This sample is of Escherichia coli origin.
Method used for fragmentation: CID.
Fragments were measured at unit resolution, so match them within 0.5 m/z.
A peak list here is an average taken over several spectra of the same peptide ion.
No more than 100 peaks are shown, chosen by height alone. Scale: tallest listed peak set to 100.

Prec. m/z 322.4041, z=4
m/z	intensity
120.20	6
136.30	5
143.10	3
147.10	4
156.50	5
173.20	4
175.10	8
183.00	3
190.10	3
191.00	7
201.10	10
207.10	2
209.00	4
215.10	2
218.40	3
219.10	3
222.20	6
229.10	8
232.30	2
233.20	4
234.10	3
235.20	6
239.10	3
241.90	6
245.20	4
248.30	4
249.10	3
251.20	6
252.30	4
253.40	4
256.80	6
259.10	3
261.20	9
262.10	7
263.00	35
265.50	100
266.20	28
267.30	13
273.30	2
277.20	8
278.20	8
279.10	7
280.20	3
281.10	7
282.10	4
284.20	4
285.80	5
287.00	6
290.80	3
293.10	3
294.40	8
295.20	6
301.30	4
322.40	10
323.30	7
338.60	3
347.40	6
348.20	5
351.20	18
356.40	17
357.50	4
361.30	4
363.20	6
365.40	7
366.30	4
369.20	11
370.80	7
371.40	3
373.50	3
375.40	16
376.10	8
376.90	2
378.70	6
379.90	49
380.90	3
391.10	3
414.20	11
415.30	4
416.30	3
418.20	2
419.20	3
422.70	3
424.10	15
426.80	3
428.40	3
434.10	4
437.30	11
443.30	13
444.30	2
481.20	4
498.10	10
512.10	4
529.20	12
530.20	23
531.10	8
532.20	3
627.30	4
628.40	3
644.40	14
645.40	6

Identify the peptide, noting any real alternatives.
YHLDDISMHR
ID confidence: 99%
Other candidates: none in contention

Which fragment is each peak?
175.10	y1
265.50	b4++ or y4++
375.40	y9+++
379.90	y6++
414.20	b3
415.30	b3 isotope
437.30	y7++
443.30	y3
444.30	y3 isotope
529.20	b4
530.20	y4
531.10	y4 isotope
644.40	b5
645.40	b5 isotope

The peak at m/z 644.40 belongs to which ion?
m/z 644.40 is labelled b5, which refers to the first 5 residues (YHLDD), charge 1+.

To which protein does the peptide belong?
Sensor protein RstB (rstB, P18392), residues 85 to 94.

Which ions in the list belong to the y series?
y1, y3, y4, y6, y7 and y9.